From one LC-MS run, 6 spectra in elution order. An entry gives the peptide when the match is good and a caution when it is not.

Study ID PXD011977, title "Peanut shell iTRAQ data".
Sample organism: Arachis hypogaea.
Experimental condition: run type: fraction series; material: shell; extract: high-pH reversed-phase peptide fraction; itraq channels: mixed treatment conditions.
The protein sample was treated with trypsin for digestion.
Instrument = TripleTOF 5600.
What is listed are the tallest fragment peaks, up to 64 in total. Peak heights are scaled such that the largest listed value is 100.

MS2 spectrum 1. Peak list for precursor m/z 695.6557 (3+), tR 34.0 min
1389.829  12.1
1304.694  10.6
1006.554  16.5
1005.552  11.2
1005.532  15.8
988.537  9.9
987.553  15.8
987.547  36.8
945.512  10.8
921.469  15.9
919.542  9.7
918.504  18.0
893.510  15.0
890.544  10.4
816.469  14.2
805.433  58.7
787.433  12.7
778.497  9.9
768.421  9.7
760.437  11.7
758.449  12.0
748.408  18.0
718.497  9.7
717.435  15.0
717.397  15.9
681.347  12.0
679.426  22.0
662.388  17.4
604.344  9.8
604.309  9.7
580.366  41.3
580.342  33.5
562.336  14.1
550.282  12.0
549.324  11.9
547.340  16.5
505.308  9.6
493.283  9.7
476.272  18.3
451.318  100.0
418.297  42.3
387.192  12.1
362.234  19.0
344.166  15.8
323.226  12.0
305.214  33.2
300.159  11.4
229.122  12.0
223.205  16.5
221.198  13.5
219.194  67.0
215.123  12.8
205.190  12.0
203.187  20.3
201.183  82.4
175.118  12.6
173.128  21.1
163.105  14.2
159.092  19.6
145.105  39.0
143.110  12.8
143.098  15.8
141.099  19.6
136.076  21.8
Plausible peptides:
1. (itraq8)-GMGMESDQEVIQMIGR, probability 90%
Fragment annotation:
1389.829  12.1 "n/a"
1304.694  10.6 "n/a"
1006.554  16.5 "n/a"
1005.552  11.2 "n/a"
1005.532  15.8 "n/a"
988.537  9.9 "n/a"
987.553  15.8 "n/a"
987.547  36.8 "n/a"
945.512  10.8 "y8"
921.469  15.9 "n/a"
919.542  9.7 "n/a"
918.504  18.0 "n/a"
893.510  15.0 "n/a"
890.544  10.4 "n/a"
816.469  14.2 "y7"
805.433  58.7 "n/a"
787.433  12.7 "n/a"
778.497  9.9 "n/a"
768.421  9.7 "n/a"
760.437  11.7 "n/a"
758.449  12.0 "n/a"
748.408  18.0 "n/a"
718.497  9.7 "n/a"
717.435  15.0 "n/a"
717.397  15.9 "y6"
681.347  12.0 "b4"
679.426  22.0 "n/a"
662.388  17.4 "n/a"
604.344  9.8 "n/a"
604.309  9.7 "y5"
580.366  41.3 "n/a"
580.342  33.5 "n/a"
562.336  14.1 "n/a"
550.282  12.0 "b3"
549.324  11.9 "n/a"
547.340  16.5 "n/a"
505.308  9.6 "n/a"
493.283  9.7 "b2"
476.272  18.3 "y4"
451.318  100.0 "n/a"
418.297  42.3 "n/a"
387.192  12.1 "n/a"
362.234  19.0 "b1"
344.166  15.8 "n/a"
323.226  12.0 "n/a"
305.214  33.2 "whole tag"
300.159  11.4 "n/a"
229.122  12.0 "n/a"
223.205  16.5 "n/a"
221.198  13.5 "n/a"
219.194  67.0 "n/a"
215.123  12.8 "n/a"
205.190  12.0 "n/a"
203.187  20.3 "n/a"
201.183  82.4 "n/a"
175.118  12.6 "y1"
173.128  21.1 "n/a"
163.105  14.2 "n/a"
159.092  19.6 "n/a"
145.105  39.0 "n/a"
143.110  12.8 "n/a"
143.098  15.8 "n/a"
141.099  19.6 "n/a"
136.076  21.8 "n/a"

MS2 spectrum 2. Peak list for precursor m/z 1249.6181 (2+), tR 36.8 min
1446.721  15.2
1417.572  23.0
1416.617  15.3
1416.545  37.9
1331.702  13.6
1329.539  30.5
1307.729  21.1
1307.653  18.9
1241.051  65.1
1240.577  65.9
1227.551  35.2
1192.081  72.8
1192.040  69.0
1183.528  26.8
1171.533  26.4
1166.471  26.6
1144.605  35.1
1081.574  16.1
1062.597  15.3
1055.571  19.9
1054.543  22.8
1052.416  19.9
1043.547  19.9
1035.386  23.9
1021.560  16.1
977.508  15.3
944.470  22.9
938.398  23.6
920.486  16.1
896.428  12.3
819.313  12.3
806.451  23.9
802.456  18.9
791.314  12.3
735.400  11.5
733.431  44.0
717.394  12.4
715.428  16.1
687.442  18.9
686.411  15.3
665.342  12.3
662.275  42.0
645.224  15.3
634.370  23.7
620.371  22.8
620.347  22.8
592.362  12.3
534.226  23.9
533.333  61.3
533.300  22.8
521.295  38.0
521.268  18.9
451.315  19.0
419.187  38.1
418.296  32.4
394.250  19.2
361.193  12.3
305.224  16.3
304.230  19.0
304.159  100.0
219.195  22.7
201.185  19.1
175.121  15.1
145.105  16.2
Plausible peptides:
1. (itraq8)-TDITANTGLYTVEEGAANVVR, probability 99%
Protein match: (+)-neomenthol dehydrogenase (Ahy_A02g009450, A0A445EH16)
Fragment annotation:
1446.721  15.2 "n/a"
1417.572  23.0 "n/a"
1416.617  15.3 "n/a"
1416.545  37.9 "n/a"
1331.702  13.6 "n/a"
1329.539  30.5 "n/a"
1307.729  21.1 "n/a"
1307.653  18.9 "y12"
1241.051  65.1 "n/a"
1240.577  65.9 "n/a"
1227.551  35.2 "n/a"
1192.081  72.8 "n/a"
1192.040  69.0 "n/a"
1183.528  26.8 "n/a"
1171.533  26.4 "n/a"
1166.471  26.6 "n/a"
1144.605  35.1 "y11"
1081.574  16.1 "n/a"
1062.597  15.3 "n/a"
1055.571  19.9 "n/a"
1054.543  22.8 "n/a"
1052.416  19.9 "n/a"
1043.547  19.9 "y10"
1035.386  23.9 "n/a"
1021.560  16.1 "b7"
977.508  15.3 "n/a"
944.470  22.9 "y9"
938.398  23.6 "n/a"
920.486  16.1 "b6"
896.428  12.3 "n/a"
819.313  12.3 "n/a"
806.451  23.9 "b5"
802.456  18.9 "n/a"
791.314  12.3 "n/a"
735.400  11.5 "b4"
733.431  44.0 "n/a"
717.394  12.4 "b4-H2O"
715.428  16.1 "n/a"
687.442  18.9 "n/a"
686.411  15.3 "y7"
665.342  12.3 "n/a"
662.275  42.0 "n/a"
645.224  15.3 "n/a"
634.370  23.7 "b3"
620.371  22.8 "n/a"
620.347  22.8 "n/a"
592.362  12.3 "n/a"
534.226  23.9 "n/a"
533.333  61.3 "n/a"
533.300  22.8 "n/a"
521.295  38.0 "b2"
521.268  18.9 "n/a"
451.315  19.0 "n/a"
419.187  38.1 "n/a"
418.296  32.4 "n/a"
394.250  19.2 "n/a"
361.193  12.3 "n/a"
305.224  16.3 "n/a"
304.230  19.0 "n/a"
304.159  100.0 "n/a"
219.195  22.7 "n/a"
201.185  19.1 "n/a"
175.121  15.1 "y1"
145.105  16.2 "n/a"

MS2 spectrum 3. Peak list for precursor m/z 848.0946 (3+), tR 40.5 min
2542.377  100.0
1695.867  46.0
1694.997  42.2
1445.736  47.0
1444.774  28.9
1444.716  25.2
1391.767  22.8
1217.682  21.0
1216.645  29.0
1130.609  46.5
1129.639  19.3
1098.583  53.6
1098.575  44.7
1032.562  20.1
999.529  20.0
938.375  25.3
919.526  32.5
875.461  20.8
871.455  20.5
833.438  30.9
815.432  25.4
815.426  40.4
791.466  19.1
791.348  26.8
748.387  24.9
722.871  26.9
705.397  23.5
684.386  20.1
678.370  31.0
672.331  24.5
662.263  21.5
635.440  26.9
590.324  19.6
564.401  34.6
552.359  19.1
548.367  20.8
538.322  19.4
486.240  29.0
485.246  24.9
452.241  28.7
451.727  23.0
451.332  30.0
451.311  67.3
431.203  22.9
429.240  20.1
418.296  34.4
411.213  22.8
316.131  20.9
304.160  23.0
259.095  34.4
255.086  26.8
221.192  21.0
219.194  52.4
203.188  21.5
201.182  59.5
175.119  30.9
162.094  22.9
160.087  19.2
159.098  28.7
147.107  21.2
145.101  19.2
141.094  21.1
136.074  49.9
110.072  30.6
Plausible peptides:
1. (itraq8)-IMEHSPVPMSPLESLASSAVR, probability 99%
Protein match: Pyruvate kinase (Ahy_A04g020321, A0A445DHF2)
Fragment annotation:
2542.377  100.0 "n/a"
1695.867  46.0 "n/a"
1694.997  42.2 "n/a"
1445.736  47.0 "n/a"
1444.774  28.9 "y14"
1444.716  25.2 "n/a"
1391.767  22.8 "n/a"
1217.682  21.0 "n/a"
1216.645  29.0 "y12"
1130.609  46.5 "n/a"
1129.639  19.3 "y11"
1098.583  53.6 "b7"
1098.575  44.7 "n/a"
1032.562  20.1 "y10"
999.529  20.0 "b6"
938.375  25.3 "n/a"
919.526  32.5 "n/a"
875.461  20.8 "n/a"
871.455  20.5 "n/a"
833.438  30.9 "n/a"
815.432  25.4 "b4"
815.426  40.4 "n/a"
791.466  19.1 "n/a"
791.348  26.8 "n/a"
748.387  24.9 "n/a"
722.871  26.9 "y14²⁺"
705.397  23.5 "n/a"
684.386  20.1 "n/a"
678.370  31.0 "b3"
672.331  24.5 "n/a"
662.263  21.5 "n/a"
635.440  26.9 "n/a"
590.324  19.6 "y6"
564.401  34.6 "n/a"
552.359  19.1 "n/a"
548.367  20.8 "n/a"
538.322  19.4 "n/a"
486.240  29.0 "n/a"
485.246  24.9 "n/a"
452.241  28.7 "n/a"
451.727  23.0 "b5²⁺"
451.332  30.0 "n/a"
451.311  67.3 "n/a"
431.203  22.9 "n/a"
429.240  20.1 "n/a"
418.296  34.4 "b1"
411.213  22.8 "n/a"
316.131  20.9 "internal PMS"
304.160  23.0 "n/a"
259.095  34.4 "n/a"
255.086  26.8 "n/a"
221.192  21.0 "n/a"
219.194  52.4 "n/a"
203.188  21.5 "n/a"
201.182  59.5 "n/a"
175.119  30.9 "y1"
162.094  22.9 "n/a"
160.087  19.2 "n/a"
159.098  28.7 "n/a"
147.107  21.2 "n/a"
145.101  19.2 "n/a"
141.094  21.1 "n/a"
136.074  49.9 "n/a"
110.072  30.6 "imm(H)"

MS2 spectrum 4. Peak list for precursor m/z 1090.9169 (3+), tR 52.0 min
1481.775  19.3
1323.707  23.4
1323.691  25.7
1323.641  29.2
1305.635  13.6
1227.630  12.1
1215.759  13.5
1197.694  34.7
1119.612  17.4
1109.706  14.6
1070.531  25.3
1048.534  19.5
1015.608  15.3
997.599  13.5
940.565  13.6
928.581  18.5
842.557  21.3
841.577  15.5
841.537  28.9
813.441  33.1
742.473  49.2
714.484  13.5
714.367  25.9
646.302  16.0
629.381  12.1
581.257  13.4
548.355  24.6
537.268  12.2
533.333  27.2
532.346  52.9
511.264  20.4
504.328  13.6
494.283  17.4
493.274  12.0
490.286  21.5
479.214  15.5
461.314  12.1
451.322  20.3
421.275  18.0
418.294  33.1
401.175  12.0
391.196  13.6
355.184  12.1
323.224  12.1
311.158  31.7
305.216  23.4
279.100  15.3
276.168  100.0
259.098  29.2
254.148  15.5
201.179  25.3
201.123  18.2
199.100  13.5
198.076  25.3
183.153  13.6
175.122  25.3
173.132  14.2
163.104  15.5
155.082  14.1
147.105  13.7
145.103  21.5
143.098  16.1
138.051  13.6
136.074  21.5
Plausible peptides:
1. (itraq8)-LNPLVSSLSLYDIAGTPGVAADVSHVNTR, probability 90%
Protein match: Malate dehydrogenase (Ahy_A03g014799, A0A445DYK2)
Fragment annotation:
1481.775  19.3 "n/a"
1323.707  23.4 "n/a"
1323.691  25.7 "n/a"
1323.641  29.2 "n/a"
1305.635  13.6 "y13-NH3"
1227.630  12.1 "n/a"
1215.759  13.5 "b9"
1197.694  34.7 "b9-H2O"
1119.612  17.4 "y22-H2O²⁺"
1109.706  14.6 "n/a"
1070.531  25.3 "n/a"
1048.534  19.5 "n/a"
1015.608  15.3 "b7"
997.599  13.5 "b7-H2O"
940.565  13.6 "n/a"
928.581  18.5 "b6"
842.557  21.3 "n/a"
841.577  15.5 "n/a"
841.537  28.9 "b5"
813.441  33.1 "n/a"
742.473  49.2 "b4"
714.484  13.5 "a4"
714.367  25.9 "n/a"
646.302  16.0 "n/a"
629.381  12.1 "b3"
581.257  13.4 "n/a"
548.355  24.6 "n/a"
537.268  12.2 "n/a"
533.333  27.2 "n/a"
532.346  52.9 "b2"
511.264  20.4 "n/a"
504.328  13.6 "a2"
494.283  17.4 "n/a"
493.274  12.0 "n/a"
490.286  21.5 "n/a"
479.214  15.5 "internal SLYD"
461.314  12.1 "n/a"
451.322  20.3 "n/a"
421.275  18.0 "n/a"
418.294  33.1 "b1"
401.175  12.0 "n/a"
391.196  13.6 "n/a"
355.184  12.1 "n/a"
323.224  12.1 "n/a"
311.158  31.7 "n/a"
305.216  23.4 "whole tag"
279.100  15.3 "n/a"
276.168  100.0 "y2"
259.098  29.2 "n/a"
254.148  15.5 "internal PGV"
201.179  25.3 "n/a"
201.123  18.2 "n/a"
199.100  13.5 "n/a"
198.076  25.3 "n/a"
183.153  13.6 "n/a"
175.122  25.3 "y1"
173.132  14.2 "n/a"
163.104  15.5 "n/a"
155.082  14.1 "n/a"
147.105  13.7 "n/a"
145.103  21.5 "n/a"
143.098  16.1 "n/a"
138.051  13.6 "n/a"
136.074  21.5 "imm(Y)"

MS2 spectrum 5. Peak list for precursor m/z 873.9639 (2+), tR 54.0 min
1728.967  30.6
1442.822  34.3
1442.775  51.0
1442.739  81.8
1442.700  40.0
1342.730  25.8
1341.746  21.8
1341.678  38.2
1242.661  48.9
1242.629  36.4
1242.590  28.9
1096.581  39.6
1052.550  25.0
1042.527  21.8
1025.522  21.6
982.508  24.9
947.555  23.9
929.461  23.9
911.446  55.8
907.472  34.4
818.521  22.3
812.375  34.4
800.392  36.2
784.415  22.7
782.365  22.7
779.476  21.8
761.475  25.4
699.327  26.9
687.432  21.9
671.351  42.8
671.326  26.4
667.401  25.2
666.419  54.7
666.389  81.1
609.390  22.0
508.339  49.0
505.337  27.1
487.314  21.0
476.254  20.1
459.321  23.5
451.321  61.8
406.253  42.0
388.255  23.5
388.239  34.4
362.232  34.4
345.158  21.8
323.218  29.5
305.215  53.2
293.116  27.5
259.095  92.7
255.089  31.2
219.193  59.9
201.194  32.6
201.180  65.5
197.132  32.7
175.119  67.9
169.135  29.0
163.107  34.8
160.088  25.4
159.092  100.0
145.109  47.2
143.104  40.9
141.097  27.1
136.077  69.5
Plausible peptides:
1. (itraq8)-TVSLLEEYFSVR, probability 99%
Fragment annotation:
1728.967  30.6 "n/a"
1442.822  34.3 "n/a"
1442.775  51.0 "n/a"
1442.739  81.8 "n/a"
1442.700  40.0 "n/a"
1342.730  25.8 "n/a"
1341.746  21.8 "n/a"
1341.678  38.2 "y11"
1242.661  48.9 "n/a"
1242.629  36.4 "y10"
1242.590  28.9 "n/a"
1096.581  39.6 "n/a"
1052.550  25.0 "n/a"
1042.527  21.8 "y8"
1025.522  21.6 "y8-NH3"
982.508  24.9 "n/a"
947.555  23.9 "b6"
929.461  23.9 "y7"
911.446  55.8 "y7-H2O"
907.472  34.4 "n/a"
818.521  22.3 "b5"
812.375  34.4 "n/a"
800.392  36.2 "y6"
784.415  22.7 "n/a"
782.365  22.7 "y6-H2O"
779.476  21.8 "n/a"
761.475  25.4 "n/a"
699.327  26.9 "n/a"
687.432  21.9 "b4-H2O"
671.351  42.8 "y5"
671.326  26.4 "n/a"
667.401  25.2 "n/a"
666.419  54.7 "n/a"
666.389  81.1 "n/a"
609.390  22.0 "n/a"
508.339  49.0 "n/a"
505.337  27.1 "b2"
487.314  21.0 "b2-H2O"
476.254  20.1 "n/a"
459.321  23.5 "n/a"
451.321  61.8 "n/a"
406.253  42.0 "b1"
388.255  23.5 "n/a"
388.239  34.4 "n/a"
362.232  34.4 "n/a"
345.158  21.8 "n/a"
323.218  29.5 "n/a"
305.215  53.2 "whole tag"
293.116  27.5 "n/a"
259.095  92.7 "n/a"
255.089  31.2 "n/a"
219.193  59.9 "n/a"
201.194  32.6 "n/a"
201.180  65.5 "n/a"
197.132  32.7 "n/a"
175.119  67.9 "y1"
169.135  29.0 "n/a"
163.107  34.8 "n/a"
160.088  25.4 "n/a"
159.092  100.0 "n/a"
145.109  47.2 "n/a"
143.104  40.9 "n/a"
141.097  27.1 "n/a"
136.077  69.5 "imm(Y)"

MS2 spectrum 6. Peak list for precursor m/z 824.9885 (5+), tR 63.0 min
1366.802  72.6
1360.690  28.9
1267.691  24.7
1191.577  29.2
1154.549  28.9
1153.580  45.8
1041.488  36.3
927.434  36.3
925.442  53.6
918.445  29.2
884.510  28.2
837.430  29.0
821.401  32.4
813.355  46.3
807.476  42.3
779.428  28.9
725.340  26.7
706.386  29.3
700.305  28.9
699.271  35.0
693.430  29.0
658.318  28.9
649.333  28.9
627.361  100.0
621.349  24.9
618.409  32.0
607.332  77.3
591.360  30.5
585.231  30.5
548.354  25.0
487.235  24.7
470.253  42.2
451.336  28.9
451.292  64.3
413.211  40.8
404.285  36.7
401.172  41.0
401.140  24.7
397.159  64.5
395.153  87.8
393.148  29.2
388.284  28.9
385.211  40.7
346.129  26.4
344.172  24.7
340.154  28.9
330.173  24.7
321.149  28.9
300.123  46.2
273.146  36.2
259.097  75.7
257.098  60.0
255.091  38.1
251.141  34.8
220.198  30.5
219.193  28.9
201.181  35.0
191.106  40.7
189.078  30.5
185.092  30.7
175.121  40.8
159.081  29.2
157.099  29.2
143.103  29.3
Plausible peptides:
1. (itraq8)-STNVDK(itraq8)IPSDLEGM(ox)EMSMQHLLDLIDDMYR, probability 30%
2. (itraq8)-STNVDK(itraq8)IPSDLEGMEMSM(ox)QHLLDLIDDMYR, probability 30%
3. (itraq8)-STNVDK(itraq8)IPSDLEGMEM(ox)SMQHLLDLIDDMYR, probability 30%
Protein match: Eukaryotic translation initiation factor 3 subunit F (Ahy_A10g049714, A0A444X2Q0)
Fragment annotation, taking the likeliest candidate:
1366.802  72.6 "b7"
1360.690  28.9 "n/a"
1267.691  24.7 "n/a"
1191.577  29.2 "n/a"
1154.549  28.9 "n/a"
1153.580  45.8 "y9"
1041.488  36.3 "n/a"
927.434  36.3 "n/a"
925.442  53.6 "y7"
918.445  29.2 "n/a"
884.510  28.2 "n/a"
837.430  29.0 "n/a"
821.401  32.4 "b5"
813.355  46.3 "n/a"
807.476  42.3 "n/a"
779.428  28.9 "n/a"
725.340  26.7 "n/a"
706.386  29.3 "b4"
700.305  28.9 "n/a"
699.271  35.0 "y5"
693.430  29.0 "n/a"
658.318  28.9 "n/a"
649.333  28.9 "n/a"
627.361  100.0 "b6²⁺"
621.349  24.9 "n/a"
618.409  32.0 "n/a"
607.332  77.3 "b3"
591.360  30.5 "n/a"
585.231  30.5 "n/a"
548.354  25.0 "n/a"
487.235  24.7 "n/a"
470.253  42.2 "n/a"
451.336  28.9 "n/a"
451.292  64.3 "n/a"
413.211  40.8 "n/a"
404.285  36.7 "n/a"
401.172  41.0 "n/a"
401.140  24.7 "n/a"
397.159  64.5 "internal MQH"
395.153  87.8 "n/a"
393.148  29.2 "n/a"
388.284  28.9 "n/a"
385.211  40.7 "n/a"
346.129  26.4 "n/a"
344.172  24.7 "n/a"
340.154  28.9 "n/a"
330.173  24.7 "n/a"
321.149  28.9 "y2-NH3"
300.123  46.2 "n/a"
273.146  36.2 "n/a"
259.097  75.7 "n/a"
257.098  60.0 "n/a"
255.091  38.1 "n/a"
251.141  34.8 "n/a"
220.198  30.5 "n/a"
219.193  28.9 "n/a"
201.181  35.0 "n/a"
191.106  40.7 "n/a"
189.078  30.5 "n/a"
185.092  30.7 "n/a"
175.121  40.8 "y1"
159.081  29.2 "n/a"
157.099  29.2 "n/a"
143.103  29.3 "n/a"